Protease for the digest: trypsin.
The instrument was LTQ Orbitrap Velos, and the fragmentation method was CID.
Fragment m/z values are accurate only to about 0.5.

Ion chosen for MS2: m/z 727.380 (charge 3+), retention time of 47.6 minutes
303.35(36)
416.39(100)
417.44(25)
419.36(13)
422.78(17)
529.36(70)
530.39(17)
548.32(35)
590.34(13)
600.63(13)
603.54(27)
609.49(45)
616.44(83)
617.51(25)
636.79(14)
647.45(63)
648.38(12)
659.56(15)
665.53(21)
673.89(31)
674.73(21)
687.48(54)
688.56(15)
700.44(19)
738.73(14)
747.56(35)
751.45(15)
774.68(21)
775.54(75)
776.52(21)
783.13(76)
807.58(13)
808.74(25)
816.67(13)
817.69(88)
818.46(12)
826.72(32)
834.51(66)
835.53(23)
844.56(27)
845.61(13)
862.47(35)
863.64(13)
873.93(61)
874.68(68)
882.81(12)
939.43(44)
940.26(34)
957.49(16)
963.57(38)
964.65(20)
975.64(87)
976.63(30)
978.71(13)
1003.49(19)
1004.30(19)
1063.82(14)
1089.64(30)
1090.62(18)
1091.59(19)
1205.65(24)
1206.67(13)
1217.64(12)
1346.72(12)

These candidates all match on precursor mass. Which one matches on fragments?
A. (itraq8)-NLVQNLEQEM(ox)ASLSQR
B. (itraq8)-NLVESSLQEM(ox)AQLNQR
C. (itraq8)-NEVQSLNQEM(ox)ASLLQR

(itraq8)-NEVQSLNQEM(ox)ASLLQR, listed as C. b and y ions matched to peaks: 6 for A, 5 for B and 21 for C.

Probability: 99%
Identified fragments:
- 416.39: y_3
- 975.64: b_6
- 616.44: y_5
- 783.13: b_11^2
- 775.54: b_4
- 529.36: y_4
- 834.51: y_7
- 647.45: b_3
- 873.93: b_13-H2O^2
- 687.48: y_6
- 609.49: b_8^2
- 939.43: b_14^2
- 963.57: y_8
- 303.35: y_2
- 747.56: b_10^2
- 548.32: b_2
- 862.47: b_5
- 826.72: b_12^2
- 673.89: b_9^2
- 1089.64: b_7
- 976.63: b_6 isotope
- 603.54: y_10^2
- 844.56: b_5-H2O
- 617.51: y_5 isotope
- 417.44: y_3 isotope
- 1205.65: y_10
- 835.53: y_7 isotope
- 776.52: b_4 isotope
- 964.65: y_8 isotope
- 1091.59: y_9
- 1003.49: b_15^2
- 1090.62: b_7 isotope
- 688.56: y_6 isotope
- 845.61: b_5-H2O isotope
- 600.63: b_8-H2O^2
- 863.64: b_5 isotope
- 419.36: b_1
- 1206.67: y_10 isotope
- 648.38: b_3 isotope
- 1346.72: b_9
- 1217.64: b_8